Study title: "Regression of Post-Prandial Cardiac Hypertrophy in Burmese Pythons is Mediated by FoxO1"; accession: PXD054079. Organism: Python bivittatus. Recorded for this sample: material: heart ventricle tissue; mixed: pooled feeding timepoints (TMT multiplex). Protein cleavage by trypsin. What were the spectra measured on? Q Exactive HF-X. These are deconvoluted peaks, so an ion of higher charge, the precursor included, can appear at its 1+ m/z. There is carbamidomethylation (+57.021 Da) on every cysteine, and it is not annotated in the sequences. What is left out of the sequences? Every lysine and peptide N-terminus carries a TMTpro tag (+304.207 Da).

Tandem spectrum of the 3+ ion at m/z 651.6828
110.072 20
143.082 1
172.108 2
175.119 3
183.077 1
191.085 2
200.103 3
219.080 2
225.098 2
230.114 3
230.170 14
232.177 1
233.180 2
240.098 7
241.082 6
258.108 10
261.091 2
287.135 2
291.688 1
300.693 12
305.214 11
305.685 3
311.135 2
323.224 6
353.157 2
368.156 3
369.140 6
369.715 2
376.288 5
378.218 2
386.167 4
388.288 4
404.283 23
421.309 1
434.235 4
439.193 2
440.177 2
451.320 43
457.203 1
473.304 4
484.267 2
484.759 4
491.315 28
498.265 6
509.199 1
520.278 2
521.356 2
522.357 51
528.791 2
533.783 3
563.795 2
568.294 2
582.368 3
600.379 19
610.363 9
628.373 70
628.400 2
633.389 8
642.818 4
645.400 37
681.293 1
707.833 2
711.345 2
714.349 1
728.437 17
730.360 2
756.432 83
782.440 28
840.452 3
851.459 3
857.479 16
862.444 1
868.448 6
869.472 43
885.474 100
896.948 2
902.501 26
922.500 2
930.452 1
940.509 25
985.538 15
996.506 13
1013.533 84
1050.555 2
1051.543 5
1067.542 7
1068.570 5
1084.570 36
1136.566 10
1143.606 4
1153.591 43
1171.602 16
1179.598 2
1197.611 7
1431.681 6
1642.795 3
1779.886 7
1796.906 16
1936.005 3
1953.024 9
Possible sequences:
1. VSHQEQASMEAK (almost certain)
Formula: C70[13C]14H139N19[15N]4O27S
Calculated mass: 1952.0283 Da
Intensity explained: 82%
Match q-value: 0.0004
From protein: Xin actin-binding repeat-containing protein 2 (XIRP2, A0A9F2R0K0)
Precursor neutral mass: 1952.027 Da
Ion assignments: 110.072 is H immonium | 172.108 is int QA-CO | 191.085 is int SM-CO | 200.103 is int QA | 219.080 is int SM | 225.098 is int SH | 230.114 is int QE-CO | 240.098 is int QE-H2O | 258.108 is int QE | 261.091 is int ME | 287.135 is int QAS | 305.214 is whole tag | 305.685 is b3-H2O++ | 353.157 is int SHQ | 368.156 is int QEQ-H2O | 369.715 is b4-H2O++ | 376.288 is a1 | 386.167 is int QEQ | 404.283 is b1 | 434.235 is b5-H2O++ | 451.320 is y1 | 457.203 is int QEQA | 473.304 is b2-H2O | 491.315 is b2 | 498.265 is b6-H2O++ | 522.357 is y2 | 533.783 is b7-H2O++ | 600.379 is a3 | 610.363 is b3-H2O | 628.373 is b3 | 633.389 is y3-H2O | 642.818 is b9-H2O++ | 707.833 is b10-NH3++ | 728.437 is a4 | 756.432 is b4 | 782.440 is y4 | 851.459 is y5-H2O | 857.479 is a5 | 868.448 is b5-NH3 | 869.472 is y5 | 885.474 is b5 | 922.500 is y6-H2O | 940.509 is y6 | 985.538 is a6 | 996.506 is b6-NH3 | 1013.533 is b6 | 1050.555 is y7-H2O | 1051.543 is y7-NH3 | 1067.542 is b7-NH3 | 1068.570 is y7 | 1084.570 is b7 | 1143.606 is a8 | 1153.591 is b8-H2O | 1171.602 is b8 | 1179.598 is y8-H2O | 1197.611 is y8 | 1431.681 is b10 | 1953.024 is p